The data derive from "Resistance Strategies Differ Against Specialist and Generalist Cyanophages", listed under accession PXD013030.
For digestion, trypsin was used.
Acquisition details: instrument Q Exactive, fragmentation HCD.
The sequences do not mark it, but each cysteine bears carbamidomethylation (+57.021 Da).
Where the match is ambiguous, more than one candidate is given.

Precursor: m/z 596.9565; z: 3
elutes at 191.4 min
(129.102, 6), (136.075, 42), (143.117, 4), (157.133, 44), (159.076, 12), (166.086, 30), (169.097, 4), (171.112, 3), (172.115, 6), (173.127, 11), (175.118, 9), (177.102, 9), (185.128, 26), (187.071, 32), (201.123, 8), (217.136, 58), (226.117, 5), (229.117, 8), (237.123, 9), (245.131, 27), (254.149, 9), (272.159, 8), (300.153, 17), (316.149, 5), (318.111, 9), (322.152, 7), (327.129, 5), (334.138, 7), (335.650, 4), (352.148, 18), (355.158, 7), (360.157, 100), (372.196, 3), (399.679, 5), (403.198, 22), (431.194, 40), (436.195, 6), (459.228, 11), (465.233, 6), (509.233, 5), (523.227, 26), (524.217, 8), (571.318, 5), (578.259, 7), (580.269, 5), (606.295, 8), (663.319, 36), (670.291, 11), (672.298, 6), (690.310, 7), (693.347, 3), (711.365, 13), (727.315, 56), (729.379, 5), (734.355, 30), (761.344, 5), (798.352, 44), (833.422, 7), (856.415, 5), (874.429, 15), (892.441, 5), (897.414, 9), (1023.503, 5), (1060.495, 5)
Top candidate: ALSIDAGTYVAGFSNM[Oxidation]R - 0.99
Modified residues: oxidation on M16 | Chemical formula: C77H121N21O26S | Error: -2.0 ppm | Bond coverage: 11 of 16 | Observed mass: 1787.848 Da | Residues whose order the peaks leave open: A1-L2, I4-T8
Interpreted peaks:
(129.102, 6) = unknown, (136.075, 42) = Imm-Y, (143.117, 4) = unknown, (157.133, 44) = a2, (159.076, 12) = unknown, (166.086, 30) = unknown, (169.097, 4) = unknown, (171.112, 3) = unknown, (172.115, 6) = unknown, (173.127, 11) = unknown, (175.118, 9) = y1, (177.102, 9) = unknown, (185.128, 26) = b2, (187.071, 32) = unknown, (201.123, 8) = unknown, (217.136, 58) = unknown, (226.117, 5) = unknown, (229.117, 8) = unknown, (237.123, 9) = unknown, (245.131, 27) = unknown, (254.149, 9) = b3-H2O, (272.159, 8) = b3, (300.153, 17) = int IDA, (316.149, 5) = int SID, (318.111, 9) = unknown, (322.152, 7) = y2, (327.129, 5) = unknown, (334.138, 7) = unknown, (335.650, 4) = y5(2+), (352.148, 18) = unknown, (355.158, 7) = y6-H2O(2+), (360.157, 100) = unknown, (372.196, 3) = y3-CH4SO, (399.679, 5) = y7(2+), (403.198, 22) = unknown, (431.194, 40) = unknown, (436.195, 6) = y3, (459.228, 11) = y4-CH4SO, (465.233, 6) = unknown, (509.233, 5) = unknown, (523.227, 26) = y4, (524.217, 8) = unknown, (571.318, 5) = unknown, (578.259, 7) = unknown, (580.269, 5) = unknown, (606.295, 8) = y5-CH4SO, (663.319, 36) = y6-CH4SO, (670.291, 11) = y5, (672.298, 6) = unknown, (690.310, 7) = unknown, (693.347, 3) = unknown, (711.365, 13) = b8-H2O, (727.315, 56) = y6, (729.379, 5) = b8, (734.355, 30) = y7-CH4SO, (761.344, 5) = unknown, (798.352, 44) = y7, (833.422, 7) = y8-CH4SO, (856.415, 5) = unknown, (874.429, 15) = b9-H2O, (892.441, 5) = b9, (897.414, 9) = y8, (1023.503, 5) = unknown, (1060.495, 5) = y9